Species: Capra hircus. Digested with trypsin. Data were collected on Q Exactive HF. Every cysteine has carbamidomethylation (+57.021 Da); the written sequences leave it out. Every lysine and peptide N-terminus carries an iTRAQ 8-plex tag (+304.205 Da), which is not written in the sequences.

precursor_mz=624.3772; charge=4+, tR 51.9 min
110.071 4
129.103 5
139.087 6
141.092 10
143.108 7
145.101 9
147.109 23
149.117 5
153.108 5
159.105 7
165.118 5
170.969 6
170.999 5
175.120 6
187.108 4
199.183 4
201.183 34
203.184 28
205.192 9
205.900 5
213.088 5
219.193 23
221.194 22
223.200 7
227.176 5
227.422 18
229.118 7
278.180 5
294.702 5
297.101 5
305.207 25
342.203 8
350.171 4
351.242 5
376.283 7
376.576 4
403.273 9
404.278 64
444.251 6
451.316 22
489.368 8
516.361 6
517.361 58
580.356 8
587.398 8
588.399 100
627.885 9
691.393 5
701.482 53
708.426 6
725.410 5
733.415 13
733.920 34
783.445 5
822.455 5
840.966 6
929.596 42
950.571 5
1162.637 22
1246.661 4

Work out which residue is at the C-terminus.
Lysine, symbol K.

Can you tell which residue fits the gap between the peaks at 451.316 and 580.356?
Gap 129.040: glutamate (E), residue mass 129.043.

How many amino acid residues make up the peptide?
It has 14 residues.

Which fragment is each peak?
451.32 [y1 +K]; 580.36 [y2 +E]; 822.46 [y4 +NQ]; 627.89 [y5 2+ +K]; 733.92 [y7 2+ +PD]; 783.45 [y8 2+ +V]; 840.97 [y9 2+ +D]; 404.28 [b1 +V]; 517.36 [b2 +L]; 588.40 [b3 +A]; 701.48 [b4 +L]; 929.60 [b6 +LD]; 691.39 [y3-NH3]; 725.41 [y7-NH3 2+]; 376.28 [a1]; 489.37 [a2]; 227.18 [int LL]; 229.12 [int LD]

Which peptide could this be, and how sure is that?
VLALLDVPDKNQEK
ID confidence: 99%

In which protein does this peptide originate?
Golgi-resident adenosine 3',5'-bisphosphate 3'-phosphatase (BPNT2, A0A452ECI8), residues 273 to 286; it is shared, with other genes numbering 3.